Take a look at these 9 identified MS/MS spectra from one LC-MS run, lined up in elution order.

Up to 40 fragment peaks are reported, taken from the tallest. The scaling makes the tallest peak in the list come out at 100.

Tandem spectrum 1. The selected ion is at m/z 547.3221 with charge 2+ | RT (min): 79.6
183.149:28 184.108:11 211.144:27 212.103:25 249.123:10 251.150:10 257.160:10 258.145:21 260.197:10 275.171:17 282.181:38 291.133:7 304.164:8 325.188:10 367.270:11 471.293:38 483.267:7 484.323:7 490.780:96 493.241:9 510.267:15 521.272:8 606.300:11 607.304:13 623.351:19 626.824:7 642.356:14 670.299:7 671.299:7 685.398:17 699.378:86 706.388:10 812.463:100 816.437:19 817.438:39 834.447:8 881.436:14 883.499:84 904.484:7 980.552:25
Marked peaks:
812.463 → y8
490.780 → y10^2
699.378 → y7
883.499 → y9
471.293 → y4
282.181 → b3
183.149 → a2
211.144 → b2
212.103 → internal NP
980.552 → y10
258.145 → y2-17
623.351 → b7
275.171 → y2
510.267 → internal PALGGN
642.356 → y6
184.108 → internal NP-28
325.188 → internal PVQ
257.160 → y2-18
Putative peptide: IPALGGNPVQK
Confidence: very strong, 99%
Not ruled out: none
Chemical formula: C49H84N14O14 | Protein's organism: Chlorobaculum tepidum | Order not shown by the fragments: G6-N7, P8-V9, Q10-K11

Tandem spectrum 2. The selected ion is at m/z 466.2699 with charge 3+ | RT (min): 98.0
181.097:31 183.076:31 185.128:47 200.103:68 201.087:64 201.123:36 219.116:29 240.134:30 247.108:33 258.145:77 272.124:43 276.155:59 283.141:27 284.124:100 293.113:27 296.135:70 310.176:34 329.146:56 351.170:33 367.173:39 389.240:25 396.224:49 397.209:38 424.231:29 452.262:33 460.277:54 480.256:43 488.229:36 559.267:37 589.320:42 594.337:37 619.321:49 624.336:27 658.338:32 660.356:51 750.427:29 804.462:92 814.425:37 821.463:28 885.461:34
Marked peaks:
804.462 → y7
185.128 → b2
480.256 → b5
310.176 → y2
452.262 → a5
Putative peptide: IATGHIPANLVYK
Confidence: strong, 90%
Not ruled out: none
Chemical formula: C65H105N17O17 | Protein's organism: Chlorobaculum tepidum | Order not shown by the fragments: I1-A2, T3-H5, P7-V11, Y12-K13
Further peaks fit a co-eluting peptide: LPADIAGVVAHGM[Oxidation]K (3+), giving y3 351.170, b4 397.209, y4 488.229, y5 559.267, y6 658.338, y8 814.425, y9 885.461

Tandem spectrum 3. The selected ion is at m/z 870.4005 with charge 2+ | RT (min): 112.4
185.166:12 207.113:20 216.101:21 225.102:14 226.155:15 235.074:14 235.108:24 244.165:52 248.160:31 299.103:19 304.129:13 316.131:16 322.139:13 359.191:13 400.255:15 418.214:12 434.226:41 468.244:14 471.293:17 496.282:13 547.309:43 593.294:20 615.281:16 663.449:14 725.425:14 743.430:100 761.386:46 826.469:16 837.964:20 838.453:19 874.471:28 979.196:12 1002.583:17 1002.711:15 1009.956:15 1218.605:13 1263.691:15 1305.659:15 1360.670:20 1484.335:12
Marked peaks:
743.430 → y7
547.309 → y5
434.226 → y4
248.160 → y2
1360.670 → y13-64
826.469 → y8-64
316.131 → b2
725.425 → y7-18
359.191 → y3-18
Putative peptide: WEGDTNFM[Oxidation]PVLGETK
Confidence: strong, 90%
Not ruled out: none
Chemical formula: C77H114N18O26S | Protein's organism: Chlorobaculum tepidum | Order not shown by the fragments: W1-E2, G3-M8, P9-V10, G12-E13, T14-K15

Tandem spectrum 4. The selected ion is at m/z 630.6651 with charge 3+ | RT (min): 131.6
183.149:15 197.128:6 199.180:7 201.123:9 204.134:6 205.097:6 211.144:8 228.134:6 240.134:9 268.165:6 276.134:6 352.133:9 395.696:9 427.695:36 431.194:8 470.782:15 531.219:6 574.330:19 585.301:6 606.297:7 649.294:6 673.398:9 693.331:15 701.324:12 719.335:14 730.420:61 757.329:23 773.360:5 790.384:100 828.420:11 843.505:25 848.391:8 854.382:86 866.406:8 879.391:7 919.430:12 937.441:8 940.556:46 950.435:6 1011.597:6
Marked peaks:
730.420 → y7
940.556 → y9
843.505 → y8
574.330 → y5
470.782 → y9^2
673.398 → y6
352.133 → b3
879.391 → b8
268.165 → internal PLG
1011.597 → y10
649.294 → b6
950.435 → b9
585.301 → b6-64
205.097 → b2
Putative peptide: FGM[Oxidation]PSITEAPLGVNATLR
Confidence: very strong, 99%
Not ruled out: none
Chemical formula: C83H136N22O26S | Protein's organism: Chlorobaculum tepidum | Order not shown by the fragments: F1-G2, P4-I6, T7-E8, N14-R18
Further peaks fit a co-eluting peptide: TGGFEGIGFAVPSNM[Oxidation]AYR (3+), giving b8 719.335, y6 757.329, y7 854.382, b9 866.406, b10 937.441

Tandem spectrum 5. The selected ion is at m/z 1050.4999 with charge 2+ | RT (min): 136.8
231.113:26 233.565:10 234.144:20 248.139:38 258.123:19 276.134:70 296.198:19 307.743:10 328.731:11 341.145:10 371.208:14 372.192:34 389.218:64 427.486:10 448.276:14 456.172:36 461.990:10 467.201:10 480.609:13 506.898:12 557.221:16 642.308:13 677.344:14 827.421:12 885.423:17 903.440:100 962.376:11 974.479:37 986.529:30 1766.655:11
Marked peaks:
903.440 → y8
276.134 → b2
389.218 → b3
248.139 → a2
974.479 → y9
456.172 → internal PEND
372.192 → b3-17
234.144 → y2
258.123 → b2-18
885.423 → y8-18
557.221 → internal PENDT
677.344 → y6
371.208 → b3-18
448.276 → y4
341.145 → internal PEN
Putative peptide: QFLLMDTGGYAPENDTLSK
Confidence: strong, 90%
Not ruled out: none
Chemical formula: C92H142N22O32S | Protein's organism: Chlorobaculum tepidum | Order not shown by the fragments: Q1-F2, L4-Y10, P12-E13, N14-D15, T16-L17, S18-K19

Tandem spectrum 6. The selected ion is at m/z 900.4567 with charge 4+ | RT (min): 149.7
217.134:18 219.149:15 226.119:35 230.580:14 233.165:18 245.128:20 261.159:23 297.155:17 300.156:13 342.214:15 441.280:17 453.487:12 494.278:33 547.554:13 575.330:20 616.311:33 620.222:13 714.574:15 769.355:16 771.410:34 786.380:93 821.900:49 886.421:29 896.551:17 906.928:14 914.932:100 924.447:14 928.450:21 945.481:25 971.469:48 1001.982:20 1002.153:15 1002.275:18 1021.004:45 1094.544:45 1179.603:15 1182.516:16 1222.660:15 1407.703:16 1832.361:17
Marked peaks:
914.932 → y18^2
786.380 → y15^2
821.900 → y16^2
971.469 → y19^2
1021.004 → y20^2
1094.544 → y21^2
226.119 → b2-17
494.278 → y9^2
616.311 → y11^2
886.421 → y17^2
945.481 → b9
261.159 → internal LF
928.450 → b9-17
245.128 → internal PF
575.330 → y5
217.134 → internal PF-28
233.165 → internal LF-28
441.280 → b4
297.155 → internal PQA
1179.603 → y23^2
342.214 → b3
300.156 → internal IGE
Putative peptide: KNVVFGEGNPQAGLFVIGEAPGADEDAQGRPFVGR
Confidence: strong, 90%
Not ruled out: none
Chemical formula: C159H244N46O50 | Protein's organism: Chlorobaculum tepidum | Order not shown by the fragments: K1-V3, F5-N9, P10-A12, G13-L14, P21-D24, E25-D26, A27-R30, P31-R35

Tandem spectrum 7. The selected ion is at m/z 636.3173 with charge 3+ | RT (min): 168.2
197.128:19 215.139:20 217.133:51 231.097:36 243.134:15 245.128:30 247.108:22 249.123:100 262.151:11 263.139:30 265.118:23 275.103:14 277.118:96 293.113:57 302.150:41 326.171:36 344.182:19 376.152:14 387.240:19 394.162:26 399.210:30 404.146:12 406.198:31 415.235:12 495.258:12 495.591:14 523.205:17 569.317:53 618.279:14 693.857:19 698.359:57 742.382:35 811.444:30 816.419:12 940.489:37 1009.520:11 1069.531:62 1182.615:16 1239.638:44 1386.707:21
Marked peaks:
249.123 → a2
277.118 → b2
1069.531 → y9
698.359 → y6
569.317 → y5
1239.638 → y11
302.150 → internal PFG
940.489 → y8
742.382 → y13^2
399.210 → y3
245.128 → y2-17
811.444 → y7
1386.707 → y12
215.139 → internal IE-28
693.857 → y12^2
1182.615 → y10
243.134 → internal IE
495.591 → y13^3 M+1
495.258 → y13^3
415.235 → internal PFGI
262.151 → y2
Putative peptide: FEFPFGIEEIEGIHSR
Confidence: very strong, 99%
Not ruled out: none
Chemical formula: C89H127N21O26 | Protein's organism: Chlorobaculum tepidum | Order not shown by the fragments: F1-E2, G12-I13, S15-R16

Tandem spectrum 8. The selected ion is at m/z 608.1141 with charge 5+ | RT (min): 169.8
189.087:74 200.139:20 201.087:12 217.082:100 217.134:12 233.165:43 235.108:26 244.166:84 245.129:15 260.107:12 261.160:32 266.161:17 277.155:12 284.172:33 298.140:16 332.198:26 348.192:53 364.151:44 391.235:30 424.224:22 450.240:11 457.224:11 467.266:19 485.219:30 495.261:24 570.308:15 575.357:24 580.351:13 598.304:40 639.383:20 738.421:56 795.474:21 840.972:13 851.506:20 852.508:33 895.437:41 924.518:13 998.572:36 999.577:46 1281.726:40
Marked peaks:
895.437 → b8
1281.726 → y11
598.304 → b5
284.172 → y2
485.219 → b4
795.474 → y7
639.383 → y5
266.161 → y2-18
298.140 → internal PAE
570.308 → a5
924.518 → y8
840.972 → y15^2
457.224 → a4
Putative peptide: LM[Oxidation]SHIPAEMQAMAEAKPFIEGVELIHK
Confidence: strong, 90%
Not ruled out: none
Chemical formula: C135H218N34O39S3 | Protein's organism: Chlorobaculum tepidum | Order not shown by the fragments: L1-H4, P6-E8, M9-M12, A13-K16, P17-I19, G21-V22, E23-I25, H26-K27

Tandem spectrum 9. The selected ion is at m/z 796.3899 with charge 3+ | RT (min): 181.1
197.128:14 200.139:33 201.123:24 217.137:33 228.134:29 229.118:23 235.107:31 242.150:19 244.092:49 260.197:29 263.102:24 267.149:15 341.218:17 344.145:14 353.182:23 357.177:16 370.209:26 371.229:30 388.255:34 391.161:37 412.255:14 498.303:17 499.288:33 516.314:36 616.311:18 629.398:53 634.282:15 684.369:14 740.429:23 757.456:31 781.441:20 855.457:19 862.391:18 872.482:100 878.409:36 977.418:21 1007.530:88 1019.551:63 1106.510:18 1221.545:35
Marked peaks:
872.482 → y7
1019.551 → y8
629.398 → y5
244.092 → internal NE
391.161 → internal NEF
878.409 → b7
516.314 → y4
1221.545 → b10
388.255 → y3
217.137 → a2
499.288 → y4-17
757.456 → y6
235.107 → internal FD-28
371.229 → y3-17
260.197 → y2
370.209 → internal QLQ
263.102 → internal FD
201.123 → internal DL-28
229.118 → internal DL
740.429 → y6-17
242.150 → internal QL
855.457 → y7-17
1106.510 → b9
616.311 → b5
498.303 → y4-18
357.177 → internal DQL
344.145 → internal DLD
Putative peptide: LMKNEFDLDDFFDQLQQLK
Confidence: very strong, 99%
Not ruled out: none
Chemical formula: C108H163N25O34S | Protein's organism: Chlorobaculum tepidum | Order not shown by the fragments: L1-E5, F6-D7, L8-D9, L18-K19

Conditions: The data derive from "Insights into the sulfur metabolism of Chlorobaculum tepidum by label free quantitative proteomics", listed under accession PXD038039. Species of origin: Chlorobaculum tepidum TLS. Sample details: material: whole cell lysate; time: 20 hours post incubation. Digestion was done with trypsin. Note that fragmentation was by HCD.